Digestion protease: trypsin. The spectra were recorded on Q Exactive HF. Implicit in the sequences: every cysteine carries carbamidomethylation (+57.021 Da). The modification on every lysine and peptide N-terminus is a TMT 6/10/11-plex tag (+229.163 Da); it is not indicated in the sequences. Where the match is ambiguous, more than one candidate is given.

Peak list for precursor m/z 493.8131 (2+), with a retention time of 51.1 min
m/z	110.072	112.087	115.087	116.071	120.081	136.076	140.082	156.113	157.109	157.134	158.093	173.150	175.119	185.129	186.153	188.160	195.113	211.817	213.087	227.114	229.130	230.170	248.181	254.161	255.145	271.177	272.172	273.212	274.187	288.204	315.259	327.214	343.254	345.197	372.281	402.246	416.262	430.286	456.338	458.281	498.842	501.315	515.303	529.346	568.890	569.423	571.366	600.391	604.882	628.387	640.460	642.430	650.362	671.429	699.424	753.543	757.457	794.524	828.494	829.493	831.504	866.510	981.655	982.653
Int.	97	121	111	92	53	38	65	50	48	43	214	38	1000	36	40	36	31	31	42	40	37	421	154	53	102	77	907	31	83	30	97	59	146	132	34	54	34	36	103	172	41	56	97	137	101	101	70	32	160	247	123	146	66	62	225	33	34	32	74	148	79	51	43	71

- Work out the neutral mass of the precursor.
  The neutral mass is 985.612 Da, from (m/z − 1.00728) × 2.

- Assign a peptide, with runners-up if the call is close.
  DLIGALR
Estimated probability: 99%
Competing matches: n/a

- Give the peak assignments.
  y1 +R	175.119
y2 +L	288.204
y4 +GA	416.262
y5 +I	529.346
y6 +L	642.430
b1 +D	345.197
b2 +L	458.281
b3 +I	571.366
b4 +G	628.387
b5 +A	699.424
y1-H2O	157.109
y1-NH3	158.093
y2-NH3	271.177
a2	430.286
a4	600.391
a5	671.429
R-NH3 immonium	112.087
intact tag	230.170

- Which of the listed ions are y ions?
  y1, y2, y4, y5 and y6.

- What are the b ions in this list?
  b1, b2, b3, b4 and b5.